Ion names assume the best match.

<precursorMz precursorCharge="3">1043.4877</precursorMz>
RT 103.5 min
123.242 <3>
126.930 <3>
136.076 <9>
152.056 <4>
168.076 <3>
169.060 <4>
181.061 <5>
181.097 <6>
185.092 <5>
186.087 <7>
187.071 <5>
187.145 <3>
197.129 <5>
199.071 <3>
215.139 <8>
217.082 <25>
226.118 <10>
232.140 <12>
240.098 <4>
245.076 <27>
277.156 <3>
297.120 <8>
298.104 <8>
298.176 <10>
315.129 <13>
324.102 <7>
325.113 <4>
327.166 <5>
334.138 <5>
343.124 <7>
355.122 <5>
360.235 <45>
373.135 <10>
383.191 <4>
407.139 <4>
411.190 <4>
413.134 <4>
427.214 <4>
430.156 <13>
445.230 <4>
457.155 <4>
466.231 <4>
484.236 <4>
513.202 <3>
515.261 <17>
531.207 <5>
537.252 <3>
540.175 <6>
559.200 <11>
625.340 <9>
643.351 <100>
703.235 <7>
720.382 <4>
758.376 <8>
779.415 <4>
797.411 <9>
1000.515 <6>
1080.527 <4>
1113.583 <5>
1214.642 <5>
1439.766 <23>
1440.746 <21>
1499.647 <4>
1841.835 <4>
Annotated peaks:
m/z 643.351: y(6)
m/z 360.235: y(3)
m/z 245.076: b(2)
m/z 217.082: a(2)
m/z 1439.766: y(13)
m/z 430.156: b(4)
m/z 315.129: internal EQG
m/z 559.200: b(5)
m/z 373.135: b(3)
m/z 226.118: internal PQ
m/z 625.340: y(6)-H2O
m/z 136.076: imm(Y)
m/z 758.376: y(7)
m/z 215.139: internal IT
m/z 297.120: internal EQG-H2O
m/z 324.102: internal YC[+57.0215]
m/z 186.087: internal QG
m/z 1000.515: y(9)
m/z 540.175: internal C[+57.0215]TYD
m/z 327.166: internal PQT
m/z 1214.642: y(11)
m/z 531.207: a(5)
m/z 355.122: b(3)-H2O
m/z 197.129: internal IT-H2O
m/z 187.071: internal GE
m/z 720.382: y(13)²⁺
m/z 169.060: internal GE-H2O
m/z 413.134: b(4)-NH3
m/z 445.230: internal EITT
m/z 187.145: internal IT-CO
m/z 277.156: internal IY
Likeliest peptide: DEQGEITTIYC[+57.0215]TYDPQTLNKDPADGRK
Reliability: high
Explained intensity: 67% | Cleavages seen: 10 of 26 | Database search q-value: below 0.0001 | Precursor neutral mass: 3127.441 Da | Order not fixed by the main ion series: D1-E2, I6-D14, P15-Q16, T17-L18, N19-K20, P22-D24, G25-K27

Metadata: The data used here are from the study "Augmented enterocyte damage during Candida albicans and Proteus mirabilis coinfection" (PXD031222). The study's record names Candida albicans and Proteus mirabilis HI4320. The sample: strain: HI4320; medium: KBM cell culture medium; treatment: none (unconditioned medium); time: 5 h. The proteins were cleaved with trypsin. Spectrometer: Q Exactive HF.